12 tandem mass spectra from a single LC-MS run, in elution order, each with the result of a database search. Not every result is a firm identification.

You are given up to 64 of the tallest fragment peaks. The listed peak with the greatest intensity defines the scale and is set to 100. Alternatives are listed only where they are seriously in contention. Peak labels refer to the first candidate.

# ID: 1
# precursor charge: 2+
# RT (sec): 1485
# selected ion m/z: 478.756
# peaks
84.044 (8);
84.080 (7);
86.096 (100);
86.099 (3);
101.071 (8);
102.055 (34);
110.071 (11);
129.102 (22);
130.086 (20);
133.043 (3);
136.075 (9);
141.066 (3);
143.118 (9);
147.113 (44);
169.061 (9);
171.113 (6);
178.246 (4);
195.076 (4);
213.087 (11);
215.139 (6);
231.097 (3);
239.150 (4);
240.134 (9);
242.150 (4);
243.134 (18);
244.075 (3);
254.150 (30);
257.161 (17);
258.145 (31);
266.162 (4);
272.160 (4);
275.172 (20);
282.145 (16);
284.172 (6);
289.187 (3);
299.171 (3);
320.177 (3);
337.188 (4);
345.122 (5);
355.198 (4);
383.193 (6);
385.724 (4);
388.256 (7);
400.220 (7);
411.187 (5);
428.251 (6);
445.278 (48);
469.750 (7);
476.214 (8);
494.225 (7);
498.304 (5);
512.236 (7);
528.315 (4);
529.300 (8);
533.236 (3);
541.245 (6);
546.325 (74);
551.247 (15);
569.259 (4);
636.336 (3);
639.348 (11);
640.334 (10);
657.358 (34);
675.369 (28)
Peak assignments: immonium E-18 84.044, immonium K-17 84.080, immonium L/I 86.096, immonium Q 101.071, a1 102.055, y1-18 129.102, y1-17 130.086, GL-28 internal 143.118, y1 147.113, b2-18 169.061, GL internal 171.113, E(-h2o)T-18 internal 195.076, E(-h2o)T internal 213.087, LQ internal 242.150, y2-18 257.161, y2-17 258.145, a3 272.160, y2 275.172, b3-18 282.145, GLQ internal 299.171, y6-18(2+) 320.177, a4 383.193, y7(2+) 385.724, y3 388.256, TGLQ internal 400.220, b4 411.187, y4-17 428.251, y4 445.278, p-18(2+) 469.750, b5-18 494.225, b5 512.236, y5-18 528.315, y5-17 529.300, y5 546.325, b6-18 551.247, b6 569.259, y6-18 639.348, y6-17 640.334, y6 657.358
Candidate peptides:
1) EGLE(-h2o)TGLQK (moderate)
2) E(-h2o)GLETGLQK (very low)

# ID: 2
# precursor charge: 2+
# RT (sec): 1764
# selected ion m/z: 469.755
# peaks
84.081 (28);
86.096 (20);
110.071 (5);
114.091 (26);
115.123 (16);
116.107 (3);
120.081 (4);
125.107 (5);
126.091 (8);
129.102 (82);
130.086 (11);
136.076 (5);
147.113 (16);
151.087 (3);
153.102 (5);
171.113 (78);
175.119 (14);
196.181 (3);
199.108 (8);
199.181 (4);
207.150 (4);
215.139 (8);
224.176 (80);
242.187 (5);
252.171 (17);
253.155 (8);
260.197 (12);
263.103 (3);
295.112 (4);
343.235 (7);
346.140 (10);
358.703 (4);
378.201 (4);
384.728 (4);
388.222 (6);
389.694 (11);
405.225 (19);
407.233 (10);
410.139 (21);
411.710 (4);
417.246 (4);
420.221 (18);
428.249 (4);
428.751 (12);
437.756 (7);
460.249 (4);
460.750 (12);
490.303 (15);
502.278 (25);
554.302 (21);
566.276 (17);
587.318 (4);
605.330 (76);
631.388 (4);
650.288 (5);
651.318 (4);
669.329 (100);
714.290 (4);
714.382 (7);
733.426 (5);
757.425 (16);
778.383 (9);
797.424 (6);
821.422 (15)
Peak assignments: immonium K-17 84.081, immonium L/I 86.096, a1 114.091, immonium F 120.081, y1-18 129.102, y1-17 130.086, y1 147.113, a2 242.187, b2-18 252.171, b2-17 253.155, y2 260.197, y3-64 343.235, y3 407.233, DFM(ox) internal 410.139, p-64(2+) 437.756, p-18(2+) 460.750, y4-64 490.303, y4 554.302, y5-64 605.330, y5-18 651.318, y5 669.329, y6-64 733.426, y6 797.424
Candidate peptides:
1) (ac)-VKDFM(ox)LK (moderate)
2) VK(ac)DFM(ox)LK (very low)

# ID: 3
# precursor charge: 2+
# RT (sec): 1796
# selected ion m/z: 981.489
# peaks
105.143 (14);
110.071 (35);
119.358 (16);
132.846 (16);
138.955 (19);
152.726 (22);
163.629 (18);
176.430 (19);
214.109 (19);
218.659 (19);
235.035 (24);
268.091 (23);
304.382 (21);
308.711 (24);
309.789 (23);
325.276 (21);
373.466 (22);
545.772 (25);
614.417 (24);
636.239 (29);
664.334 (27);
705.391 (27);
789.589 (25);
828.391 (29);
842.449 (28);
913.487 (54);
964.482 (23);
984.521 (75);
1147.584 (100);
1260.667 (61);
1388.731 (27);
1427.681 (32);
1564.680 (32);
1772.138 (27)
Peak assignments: immonium H 110.071, y7 705.391, y8 842.449, y9 913.487, y10 984.521, y11 1147.584, y12 1260.667, y13 1388.731
Candidate peptides:
1) ASAENTQLYAAHSVLSSGR (high)

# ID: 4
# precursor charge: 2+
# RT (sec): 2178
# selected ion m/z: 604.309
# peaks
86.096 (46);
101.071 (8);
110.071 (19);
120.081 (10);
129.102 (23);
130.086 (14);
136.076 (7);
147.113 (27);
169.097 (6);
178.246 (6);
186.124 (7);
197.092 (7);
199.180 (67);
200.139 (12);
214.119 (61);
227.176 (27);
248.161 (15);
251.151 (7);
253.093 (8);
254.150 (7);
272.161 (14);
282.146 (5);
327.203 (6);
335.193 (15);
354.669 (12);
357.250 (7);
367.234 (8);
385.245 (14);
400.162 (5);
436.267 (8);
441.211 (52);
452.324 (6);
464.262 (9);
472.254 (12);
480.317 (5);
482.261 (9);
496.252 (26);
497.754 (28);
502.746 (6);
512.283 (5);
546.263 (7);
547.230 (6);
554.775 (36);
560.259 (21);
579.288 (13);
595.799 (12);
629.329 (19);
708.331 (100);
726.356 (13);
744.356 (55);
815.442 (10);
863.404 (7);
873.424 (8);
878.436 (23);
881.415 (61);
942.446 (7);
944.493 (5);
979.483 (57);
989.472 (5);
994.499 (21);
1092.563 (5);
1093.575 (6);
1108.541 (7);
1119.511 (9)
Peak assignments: immonium L/I 86.096, immonium H 110.071, immonium F 120.081, y1-18 129.102, y1-17 130.086, y1 147.113, a2 186.124, b2-17 197.092, b2 214.119, y2 248.161, LH internal 251.151, HD internal 253.093, b3 327.203, y3 335.193, HDF internal 400.162, a4 436.267, y7(2+) 441.211, b4 464.262, y4 482.261, y8(2+) 497.754, y9-17(2+) 546.263, HDFF internal 547.230, y9(2+) 554.775, b5 579.288, p-17(2+) 595.799, y5 629.329, b6 726.356, y6 744.356, y7-18 863.404, b7 873.424, y7 881.415, b8-18 942.446, y8 994.499, y9 1108.541
Candidate peptides:
1) VNLHDFFSTK (very high)

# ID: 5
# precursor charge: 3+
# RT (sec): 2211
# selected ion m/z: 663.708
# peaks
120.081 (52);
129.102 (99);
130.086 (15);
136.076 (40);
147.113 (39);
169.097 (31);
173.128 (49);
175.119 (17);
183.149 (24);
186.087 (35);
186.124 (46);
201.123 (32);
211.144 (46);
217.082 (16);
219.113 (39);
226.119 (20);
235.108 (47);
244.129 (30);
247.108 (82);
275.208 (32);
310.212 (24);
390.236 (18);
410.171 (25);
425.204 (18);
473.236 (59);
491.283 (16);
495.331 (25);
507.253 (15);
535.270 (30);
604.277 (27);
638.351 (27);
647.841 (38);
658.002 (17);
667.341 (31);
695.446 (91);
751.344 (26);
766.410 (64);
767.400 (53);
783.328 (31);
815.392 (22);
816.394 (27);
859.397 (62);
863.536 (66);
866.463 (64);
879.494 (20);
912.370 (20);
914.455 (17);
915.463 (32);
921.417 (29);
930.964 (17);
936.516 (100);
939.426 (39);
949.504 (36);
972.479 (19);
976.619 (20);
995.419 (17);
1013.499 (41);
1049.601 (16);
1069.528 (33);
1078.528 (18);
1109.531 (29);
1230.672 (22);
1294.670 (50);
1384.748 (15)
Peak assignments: immonium F 120.081, y1-18 129.102, y1-17 130.086, y1 147.113, a2 173.128, b2 201.123, y2 275.208, PLV internal 310.212, y3 390.236, y4 491.283, y8(2+) 507.253, y5 638.351, y11(2+) 647.841, b7 695.446, y6 767.400, b9 863.536, y7 866.463, y8-64 949.504, b10 976.619, y8 1013.499, y11-64 1230.672, y11 1294.670
Candidate peptides:
1) SIGKPLVPAIM(ox)VEFTN(deam)KK (very high)

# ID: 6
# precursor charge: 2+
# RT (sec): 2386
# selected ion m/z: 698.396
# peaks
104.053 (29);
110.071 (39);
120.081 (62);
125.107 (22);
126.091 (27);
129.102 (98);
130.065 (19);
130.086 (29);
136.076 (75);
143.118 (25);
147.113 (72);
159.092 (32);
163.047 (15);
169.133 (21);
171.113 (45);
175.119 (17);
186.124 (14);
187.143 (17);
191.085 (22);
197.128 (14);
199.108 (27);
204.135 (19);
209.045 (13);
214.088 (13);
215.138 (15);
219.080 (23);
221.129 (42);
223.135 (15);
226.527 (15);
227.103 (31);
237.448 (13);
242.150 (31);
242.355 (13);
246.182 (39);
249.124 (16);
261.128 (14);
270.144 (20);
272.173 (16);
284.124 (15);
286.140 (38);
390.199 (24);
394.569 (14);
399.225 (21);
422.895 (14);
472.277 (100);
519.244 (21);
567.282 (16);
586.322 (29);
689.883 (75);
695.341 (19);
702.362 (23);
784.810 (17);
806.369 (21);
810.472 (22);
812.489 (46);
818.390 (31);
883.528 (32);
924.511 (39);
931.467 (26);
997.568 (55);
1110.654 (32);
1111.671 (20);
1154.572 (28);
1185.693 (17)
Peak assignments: y1-18 129.102, y1-17 130.086, a1 143.118, y1 147.113, b1 171.113, y2 246.182, b2 286.140, b3 399.225, y4 472.277, b5-17 567.282, y5 586.322, p-17(2+) 689.883, b7 810.472, y7 812.489, y8 883.528, b8 924.511, y9 997.568, y10 1110.654
Candidate peptides:
1) (ac)-KDINALLNPEVK (high)

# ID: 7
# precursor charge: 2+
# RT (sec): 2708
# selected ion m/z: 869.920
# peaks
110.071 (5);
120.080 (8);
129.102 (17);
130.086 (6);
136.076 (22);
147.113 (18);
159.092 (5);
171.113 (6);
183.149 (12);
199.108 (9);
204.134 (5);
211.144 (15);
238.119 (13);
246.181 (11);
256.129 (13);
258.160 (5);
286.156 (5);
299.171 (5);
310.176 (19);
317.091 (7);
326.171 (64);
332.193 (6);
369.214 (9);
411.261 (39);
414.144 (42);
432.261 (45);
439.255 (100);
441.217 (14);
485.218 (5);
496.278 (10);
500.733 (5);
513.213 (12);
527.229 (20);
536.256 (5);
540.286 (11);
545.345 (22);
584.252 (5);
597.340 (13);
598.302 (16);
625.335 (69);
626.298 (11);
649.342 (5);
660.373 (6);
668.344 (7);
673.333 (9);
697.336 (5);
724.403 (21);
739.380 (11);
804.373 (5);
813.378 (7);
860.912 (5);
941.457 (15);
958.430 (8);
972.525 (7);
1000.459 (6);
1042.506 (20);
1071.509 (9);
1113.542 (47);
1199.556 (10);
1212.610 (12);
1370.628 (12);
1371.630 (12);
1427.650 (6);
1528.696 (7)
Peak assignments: y1-18 129.102, y1-17 130.086, immonium Y 136.076, y1 147.113, a2 183.149, b2 211.144, PTG-18 internal 238.119, PTG internal 256.129, AQV internal 299.171, y2 310.176, b4 369.214, y3 441.217, y4 540.286, y5 668.344, y6 739.380, y15-18(2+) 804.373, y15(2+) 813.378, p-18(2+) 860.912, b10 1000.459, b12 1199.556, y12 1370.628, y12 13C 1371.630, y13 1427.650, y14 1528.696
Candidate peptides:
1) LPTGC(cam)VAT(-h2o)AM(ox)AQVMYK (high)

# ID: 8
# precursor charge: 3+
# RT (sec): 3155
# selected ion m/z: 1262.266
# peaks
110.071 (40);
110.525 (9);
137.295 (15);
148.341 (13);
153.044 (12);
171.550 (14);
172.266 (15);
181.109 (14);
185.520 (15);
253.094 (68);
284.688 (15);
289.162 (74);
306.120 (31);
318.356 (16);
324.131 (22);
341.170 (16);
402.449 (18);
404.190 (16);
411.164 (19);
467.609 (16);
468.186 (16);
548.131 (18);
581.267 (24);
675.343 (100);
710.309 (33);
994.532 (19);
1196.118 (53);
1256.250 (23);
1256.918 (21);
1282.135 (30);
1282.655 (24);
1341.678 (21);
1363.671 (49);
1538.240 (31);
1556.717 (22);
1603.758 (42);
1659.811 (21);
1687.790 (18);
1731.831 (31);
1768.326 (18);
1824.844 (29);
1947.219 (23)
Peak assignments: immonium H 110.071, b2 253.094, y2 289.162, b3-18 306.120, b3 324.131, y3 404.190, b4 411.164, b5 468.186, b6 581.267, y6 675.343, b7 710.309, y19(2+) 994.532, y23(2+) 1196.118, p-18(3+) 1256.250, y25(2+) 1282.135, y26(2+) 1363.671, y29(2+) 1538.240
Candidate peptides:
1) HDASGLEAYDYGDNTSTGLGLLRPFLSGSN(deam)ALSDNR (high)

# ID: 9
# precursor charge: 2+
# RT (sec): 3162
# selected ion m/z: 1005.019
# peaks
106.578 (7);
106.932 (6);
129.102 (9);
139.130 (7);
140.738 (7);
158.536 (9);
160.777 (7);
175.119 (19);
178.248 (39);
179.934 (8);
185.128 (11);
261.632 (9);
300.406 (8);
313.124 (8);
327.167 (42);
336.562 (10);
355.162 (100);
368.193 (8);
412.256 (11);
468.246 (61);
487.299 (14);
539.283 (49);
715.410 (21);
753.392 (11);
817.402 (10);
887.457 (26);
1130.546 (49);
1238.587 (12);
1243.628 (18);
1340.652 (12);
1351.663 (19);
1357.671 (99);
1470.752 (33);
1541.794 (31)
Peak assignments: y1 175.119, IA internal 185.128, a4 327.167, b4 355.162, IAIN internal 412.256, b5 468.246, y4 487.299, b6 539.283, y6 715.410, y8 887.457, y10 1130.546, y11 1243.628, y12-17 1340.652, y12 1357.671, y13 1470.752, y14 1541.794
Candidate peptides:
1) TN(-nh3)GVIAININEGDEVVNVR (moderate)

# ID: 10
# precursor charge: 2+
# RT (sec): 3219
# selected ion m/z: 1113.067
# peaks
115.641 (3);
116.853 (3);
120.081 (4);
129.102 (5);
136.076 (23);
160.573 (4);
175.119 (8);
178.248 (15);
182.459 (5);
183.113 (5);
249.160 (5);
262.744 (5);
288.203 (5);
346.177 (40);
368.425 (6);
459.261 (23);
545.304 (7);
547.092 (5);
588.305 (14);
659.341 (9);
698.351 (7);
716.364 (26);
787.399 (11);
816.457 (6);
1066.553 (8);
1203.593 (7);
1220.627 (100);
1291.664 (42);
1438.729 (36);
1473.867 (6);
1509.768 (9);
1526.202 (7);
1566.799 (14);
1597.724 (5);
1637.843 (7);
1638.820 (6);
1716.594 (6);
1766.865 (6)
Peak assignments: immonium F 120.081, immonium Y 136.076, y1 175.119, b2 183.113, y2 288.203, b3 346.177, b4 459.261, y4 545.304, b5 588.305, b6 659.341, b7-18 698.351, b7 716.364, b8 787.399, y7 816.457, y9 1066.553, y11-17 1203.593, y11 1220.627, y12 1291.664, y13 1438.729, y14 1509.768, y15 1566.799, y16 1637.843, y17 1766.865
Candidate peptides:
1) (+26)-GVYLEAGAFAPGSYASLQEIR (high)

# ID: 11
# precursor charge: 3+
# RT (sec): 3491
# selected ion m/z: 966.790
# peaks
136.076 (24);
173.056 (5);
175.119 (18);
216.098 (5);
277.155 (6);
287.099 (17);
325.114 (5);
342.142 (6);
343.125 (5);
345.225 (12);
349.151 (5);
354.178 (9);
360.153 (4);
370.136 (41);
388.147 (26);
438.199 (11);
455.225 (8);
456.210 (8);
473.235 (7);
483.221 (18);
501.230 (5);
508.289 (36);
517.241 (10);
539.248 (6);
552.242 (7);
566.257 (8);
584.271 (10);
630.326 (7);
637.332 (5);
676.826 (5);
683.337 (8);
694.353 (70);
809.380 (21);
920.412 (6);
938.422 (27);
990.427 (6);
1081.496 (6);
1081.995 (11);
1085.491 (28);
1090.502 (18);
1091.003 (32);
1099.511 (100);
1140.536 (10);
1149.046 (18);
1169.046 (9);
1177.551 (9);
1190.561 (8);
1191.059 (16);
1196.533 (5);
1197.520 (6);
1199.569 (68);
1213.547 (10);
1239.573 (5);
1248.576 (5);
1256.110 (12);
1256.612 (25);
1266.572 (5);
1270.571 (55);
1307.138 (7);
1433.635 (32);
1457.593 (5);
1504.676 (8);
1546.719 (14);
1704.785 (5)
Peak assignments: immonium Y 136.076, DG internal 173.056, y1 175.119, NT internal 216.098, YI internal 277.155, y3 345.225, GQY internal 349.151, PAGQ internal 354.178, b4-17 370.136, b5-17 483.221, y4 508.289, PAGQY internal 517.241, b6-17 584.271, PAGQYI internal 630.326, y5 637.332, b7-17 683.337, y6 694.353, y7 809.380, y8-18 920.412, y8 938.422, y9 1085.491, y19-18(2+) 1091.003, y20-18(2+) 1140.536, y21-18(2+) 1191.059, b12-17 1199.569, y22(2+) 1256.612, y23(2+) 1307.138
Candidate peptides:
1) NGNTITVPAGQYILYGEFEDGEYGIR with a sodium ion in place of a proton (+21.982 Da) (unlocalised) (low)

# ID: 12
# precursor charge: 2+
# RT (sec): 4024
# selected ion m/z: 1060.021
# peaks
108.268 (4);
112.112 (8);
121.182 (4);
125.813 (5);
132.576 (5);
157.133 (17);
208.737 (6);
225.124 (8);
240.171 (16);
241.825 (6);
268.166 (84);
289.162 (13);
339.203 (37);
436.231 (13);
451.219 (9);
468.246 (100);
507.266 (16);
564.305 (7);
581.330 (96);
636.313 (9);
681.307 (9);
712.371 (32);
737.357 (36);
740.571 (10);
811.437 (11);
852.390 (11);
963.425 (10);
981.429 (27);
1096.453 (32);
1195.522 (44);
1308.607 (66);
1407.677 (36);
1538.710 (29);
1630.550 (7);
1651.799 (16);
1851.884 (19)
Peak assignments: a1 112.112, a2 240.171, b2 268.166, y2 289.162, b3 339.203, y3 436.231, b4-17 451.219, b4 468.246, y4 507.266, b5-17 564.305, b5 581.330, y5 636.313, b6 712.371, y6 737.357, b7 811.437, y7 852.390, y8-18 963.425, y8 981.429, y9 1096.453, y10 1195.522, y11 1308.607, y12 1407.677, y13 1538.710, y14 1651.799, y16 1851.884
Candidate peptides:
1) (+26)-IQAELMVLVDEDTEAFNR (high)

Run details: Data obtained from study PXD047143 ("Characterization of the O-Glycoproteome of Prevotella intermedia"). Sample from Prevotella intermedia ATCC 25611 = DSM 20706. Recorded for this sample: strain: ATCC 25611. Cleaved with trypsin. The instrument was Orbitrap Fusion Lumos.